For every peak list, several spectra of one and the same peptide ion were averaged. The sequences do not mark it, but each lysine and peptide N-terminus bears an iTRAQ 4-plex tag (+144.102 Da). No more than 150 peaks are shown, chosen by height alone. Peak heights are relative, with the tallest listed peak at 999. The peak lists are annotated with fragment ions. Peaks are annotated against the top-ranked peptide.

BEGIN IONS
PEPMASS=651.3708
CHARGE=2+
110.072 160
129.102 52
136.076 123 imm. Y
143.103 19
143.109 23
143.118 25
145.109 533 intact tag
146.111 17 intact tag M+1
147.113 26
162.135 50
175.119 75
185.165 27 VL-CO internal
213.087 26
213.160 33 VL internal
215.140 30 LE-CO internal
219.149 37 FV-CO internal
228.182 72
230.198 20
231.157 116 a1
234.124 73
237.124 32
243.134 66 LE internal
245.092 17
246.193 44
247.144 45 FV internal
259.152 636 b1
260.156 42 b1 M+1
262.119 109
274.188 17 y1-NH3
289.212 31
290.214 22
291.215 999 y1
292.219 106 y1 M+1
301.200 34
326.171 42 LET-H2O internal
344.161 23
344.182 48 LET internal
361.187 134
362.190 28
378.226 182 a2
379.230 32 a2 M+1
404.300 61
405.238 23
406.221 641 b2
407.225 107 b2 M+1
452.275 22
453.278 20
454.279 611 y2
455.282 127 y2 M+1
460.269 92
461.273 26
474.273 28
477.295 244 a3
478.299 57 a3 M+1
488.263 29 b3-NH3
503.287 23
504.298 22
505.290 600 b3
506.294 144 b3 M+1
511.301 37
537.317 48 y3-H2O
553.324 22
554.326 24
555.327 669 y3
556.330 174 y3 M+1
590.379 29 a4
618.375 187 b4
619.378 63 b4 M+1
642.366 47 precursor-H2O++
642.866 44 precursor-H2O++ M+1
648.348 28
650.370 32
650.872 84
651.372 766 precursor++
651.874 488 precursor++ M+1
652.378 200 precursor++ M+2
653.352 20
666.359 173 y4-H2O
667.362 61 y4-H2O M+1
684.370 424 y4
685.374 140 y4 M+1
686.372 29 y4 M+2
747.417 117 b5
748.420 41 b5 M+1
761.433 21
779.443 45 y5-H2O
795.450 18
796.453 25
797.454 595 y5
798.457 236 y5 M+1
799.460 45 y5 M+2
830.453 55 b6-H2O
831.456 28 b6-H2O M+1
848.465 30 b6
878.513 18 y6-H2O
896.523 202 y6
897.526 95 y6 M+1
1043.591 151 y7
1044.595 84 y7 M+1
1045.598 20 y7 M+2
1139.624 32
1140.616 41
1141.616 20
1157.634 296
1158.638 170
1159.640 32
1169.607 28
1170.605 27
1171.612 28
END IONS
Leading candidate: NFVLETYK (prob. 99%)
Formula: C56[13C]6H96N12[15N]2O16; Calculated monoisotopic mass: 1300.7271 Da; Cleavages seen: 7 of 7; Order taken from the database: none

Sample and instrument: The sample analysed here came from Plasmodium falciparum. Fragmentation type: HCD.